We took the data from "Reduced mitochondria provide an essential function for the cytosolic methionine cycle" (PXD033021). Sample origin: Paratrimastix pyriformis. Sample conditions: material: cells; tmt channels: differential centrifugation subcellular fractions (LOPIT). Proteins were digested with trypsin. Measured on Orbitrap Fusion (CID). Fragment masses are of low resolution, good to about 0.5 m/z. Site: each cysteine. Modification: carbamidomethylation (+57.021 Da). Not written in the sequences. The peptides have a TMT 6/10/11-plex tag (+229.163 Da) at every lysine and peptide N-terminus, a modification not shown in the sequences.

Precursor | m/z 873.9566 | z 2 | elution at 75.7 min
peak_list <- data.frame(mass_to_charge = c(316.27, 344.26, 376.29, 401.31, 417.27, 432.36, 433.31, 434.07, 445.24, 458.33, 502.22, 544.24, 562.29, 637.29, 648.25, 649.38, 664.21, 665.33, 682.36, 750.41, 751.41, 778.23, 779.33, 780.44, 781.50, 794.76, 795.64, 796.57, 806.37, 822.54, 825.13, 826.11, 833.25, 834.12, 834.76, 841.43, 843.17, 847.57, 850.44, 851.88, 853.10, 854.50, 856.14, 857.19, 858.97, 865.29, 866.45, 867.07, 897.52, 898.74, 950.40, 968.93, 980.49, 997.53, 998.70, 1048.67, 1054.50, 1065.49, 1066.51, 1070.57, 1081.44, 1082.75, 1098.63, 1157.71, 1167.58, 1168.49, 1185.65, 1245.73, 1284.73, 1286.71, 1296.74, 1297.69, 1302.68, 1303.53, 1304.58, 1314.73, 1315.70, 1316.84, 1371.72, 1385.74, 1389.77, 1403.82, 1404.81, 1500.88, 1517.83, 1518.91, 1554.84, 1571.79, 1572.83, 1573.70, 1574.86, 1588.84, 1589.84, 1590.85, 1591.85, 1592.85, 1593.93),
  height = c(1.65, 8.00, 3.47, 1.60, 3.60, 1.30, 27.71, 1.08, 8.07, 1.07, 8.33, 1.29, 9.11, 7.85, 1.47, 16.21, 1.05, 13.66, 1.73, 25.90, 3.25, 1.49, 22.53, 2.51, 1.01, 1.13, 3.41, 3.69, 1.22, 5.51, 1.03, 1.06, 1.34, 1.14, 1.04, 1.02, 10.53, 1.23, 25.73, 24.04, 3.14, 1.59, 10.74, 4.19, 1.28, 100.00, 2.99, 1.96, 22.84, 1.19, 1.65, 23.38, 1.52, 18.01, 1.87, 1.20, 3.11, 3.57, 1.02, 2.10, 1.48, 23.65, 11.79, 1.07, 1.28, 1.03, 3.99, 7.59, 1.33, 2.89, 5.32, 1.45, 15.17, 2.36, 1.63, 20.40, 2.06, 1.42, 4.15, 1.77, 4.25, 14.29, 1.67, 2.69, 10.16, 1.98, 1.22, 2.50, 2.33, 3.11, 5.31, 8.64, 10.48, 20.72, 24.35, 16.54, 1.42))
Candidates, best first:
#1 NTGYNAFTSEGK, 99%
Modified residues: only the fixed ones; Chemical formula: C71[13C]8H121N17[15N]2O25; Monoisotopic mass: 1745.8990 Da; Mass error: -0.2 ppm; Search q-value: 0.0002; Protein: Threonine synthase (PAPYR_2661, A0ABQ8UNS8); Protein positions: 205-216
Explained peaks: 344.26 [b1], 376.29 [y1], 417.27 [a2], 433.31 [y2], 445.24 [b2], 502.22 [b3], 562.29 [y3], 637.29 [a4], 649.38 [y4], 665.33 [b4], 750.41 [y5], 779.33 [b5], 780.44 [b5 M+1], 822.54 [a6], 850.44 [b6], 865.29 [prec-H2O 2+], 897.52 [y6], 997.53 [b7], 998.70 [b7 M+1], 1065.49 [y8-NH3], 1066.51 [y8-NH3 M+1], 1070.57 [a8], 1082.75 [y8], 1098.63 [b8], 1185.65 [b9], 1245.73 [y9], 1286.71 [a10], 1296.74 [b10-H2O], 1302.68 [y10], 1303.53 [y10 M+1], 1314.73 [b10], 1315.70 [b10 M+1], 1371.72 [b11], 1403.82 [y11], 1404.81 [y11 M+1]